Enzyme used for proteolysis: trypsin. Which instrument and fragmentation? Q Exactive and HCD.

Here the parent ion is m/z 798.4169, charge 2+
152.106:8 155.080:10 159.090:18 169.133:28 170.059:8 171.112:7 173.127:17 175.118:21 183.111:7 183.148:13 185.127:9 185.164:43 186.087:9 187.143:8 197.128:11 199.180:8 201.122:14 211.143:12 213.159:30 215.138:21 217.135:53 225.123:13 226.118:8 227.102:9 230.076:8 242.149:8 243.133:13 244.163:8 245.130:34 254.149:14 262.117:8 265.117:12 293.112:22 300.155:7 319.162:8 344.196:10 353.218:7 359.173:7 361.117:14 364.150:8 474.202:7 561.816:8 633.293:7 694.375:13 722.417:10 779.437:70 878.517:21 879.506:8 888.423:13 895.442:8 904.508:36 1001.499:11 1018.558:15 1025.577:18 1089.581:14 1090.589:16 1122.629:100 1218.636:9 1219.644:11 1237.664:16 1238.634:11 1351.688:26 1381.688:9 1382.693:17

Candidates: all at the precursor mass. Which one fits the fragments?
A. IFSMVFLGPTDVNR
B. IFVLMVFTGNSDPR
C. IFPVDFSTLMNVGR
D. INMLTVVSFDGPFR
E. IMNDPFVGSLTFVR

Answer: E, IMNDPFVGSLTFVR. b and y ions with a match: 1 for A, 1 for B, 2 for C, 3 for D and 12 for E.

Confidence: almost certain
Labelled peaks: 175.118 y1, 722.417 y6, 779.437 y7, 878.517 y8, 1025.577 y9, 1122.629 y10, 561.816 y10^2+, 1237.664 y11, 1351.688 y12, 245.130 b2, 359.173 b3, 474.202 b4, 1219.644 y11-18, 217.135 a2, 344.196 int. PFV, 361.117 int. MND